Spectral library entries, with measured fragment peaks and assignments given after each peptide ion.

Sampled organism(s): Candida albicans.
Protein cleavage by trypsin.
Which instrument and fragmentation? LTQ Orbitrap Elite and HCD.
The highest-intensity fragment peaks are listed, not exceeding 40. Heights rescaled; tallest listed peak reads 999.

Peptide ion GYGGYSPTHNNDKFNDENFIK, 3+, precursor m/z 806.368
110.072[84] imm(H),119.050[33],120.082[179] imm(F),129.103[158] y1-H2O+,130.087[84] y1-NH3+,
136.076[921] imm(Y),147.114[141] y1+,175.120[135],193.098[999] a2+,221.093[223] b2+,
233.093[56],260.198[87] y2+,262.121[35] internal-FN,278.115[142] b3+,307.141[39] a4+,
311.140[61],335.136[66] b4+,372.179[53],407.267[38] y3+,470.206[72],
521.312[47] y4+,535.305[40],650.354[64] y5+,679.281[33] internal-PTHNND,733.340[41],
765.384[40] y6+,789.428[62],808.404[585],809.389[33],817.881[60] y13++,
818.386[68] y13++ M+1,879.426[67] y7+,908.427[36] y15-NH3++,916.936[145] y15++,951.946[40] y16-NH3++,
960.454[104] y16++,1026.492[79] y8+,1043.424[35],1090.495[43] y19-NH3++,1099.009[136] y19++
ID confidence: 0.99

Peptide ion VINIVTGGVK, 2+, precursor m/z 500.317
101.072[62],110.072[107],120.082[122],128.108[78],129.103[241] y1-H2O+,
130.087[119] y1-NH3+,136.077[285],141.103[62],143.082[195],147.114[221] y1+,
159.077[57] internal-TG,173.130[993] internal-VT-CO,175.120[66],183.114[63] internal-VT-H2O,185.166[999] a2+,
186.125[218],191.086[82],200.141[223] internal-IN-CO,201.125[196] internal-VT,204.136[128],
213.161[276] b2+,216.099[57] internal-TGG,228.136[254] internal-IN,303.204[63] y3+,315.169[83] internal-VTGG,
316.116[110],317.221[58],327.205[220] b3+,360.227[149] y4+,461.275[309] y5+,
502.329[92],525.273[59],560.344[355] y6+,650.366[74],673.428[139] y7+,
770.447[60] y8-NH3+,787.473[590] y8+,796.397[132],797.398[135],900.555[63] y9+
ID confidence: 0.98